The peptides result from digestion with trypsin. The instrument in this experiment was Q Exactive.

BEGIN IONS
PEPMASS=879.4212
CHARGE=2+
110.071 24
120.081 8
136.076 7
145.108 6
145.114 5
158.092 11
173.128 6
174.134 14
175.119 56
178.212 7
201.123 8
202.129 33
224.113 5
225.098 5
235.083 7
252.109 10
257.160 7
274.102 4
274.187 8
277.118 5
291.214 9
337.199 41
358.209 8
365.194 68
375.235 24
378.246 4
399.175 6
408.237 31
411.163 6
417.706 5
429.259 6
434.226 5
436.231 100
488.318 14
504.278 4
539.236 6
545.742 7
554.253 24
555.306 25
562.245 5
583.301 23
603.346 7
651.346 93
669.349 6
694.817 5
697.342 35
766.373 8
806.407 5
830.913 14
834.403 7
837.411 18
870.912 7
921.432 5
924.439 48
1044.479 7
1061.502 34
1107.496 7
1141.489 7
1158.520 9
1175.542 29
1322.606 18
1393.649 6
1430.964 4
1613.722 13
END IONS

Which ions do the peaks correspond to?
| m/z | ion |
|---|---|
| 175.119 | y(1) |
| 274.187 | y(2) |
| 375.235 | y(3) |
| 504.278 | y(4) |
| 651.346 | y(5) |
| 766.373 | y(6) |
| 837.411 | y(7) |
| 924.439 | y(8) |
| 1061.502 | y(9) |
| 1175.542 | y(10) |
| 1322.606 | y(11) |
| 1393.649 | y(12) |
| 202.129 | b(1) |
| 365.194 | b(2) |
| 436.231 | b(3) |
| 583.301 | b(4) |
| 697.342 | b(5) |
| 834.403 | b(6) |
| 921.432 | b(7) |
| 1107.496 | b(9) |
| 554.253 | b(9) 2+ |
| 158.092 | y(1)-NH3 |
| 257.160 | y(2)-NH3 |
| 358.209 | y(3)-NH3 |
| 1044.479 | y(9)-NH3 |
| 1158.520 | y(10)-NH3 |
| 545.742 | b(9)-NH3 2+ |
| 174.134 | a(1) |
| 337.199 | a(2) |
| 408.237 | a(3) |
| 555.306 | a(4) |
| 669.349 | a(5) |
| 806.407 | a(6) |
| 870.912 | prec-NH3 2+ |
| 173.128 | int TV-CO |
| 201.123 | int TV |
| 224.113 | int NH-CO |
| 225.098 | int HS |
| 252.109 | int NH |
| 274.102 | int SAD |
| 277.118 | int FE |
| 399.175 | int FNH |
| 411.163 | int HSAD |
| 110.071 | imm. H |
| 120.081 | imm. F |
| 136.076 | imm. Y |
| 145.108 | tag ion |

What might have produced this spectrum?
{"(itraq4)-GYAFNHSADFETVR": "confident"}

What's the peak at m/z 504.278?
The peak at m/z 504.278 is the ion y(4), which here means the last 4 residues (ETVR), charge 1+.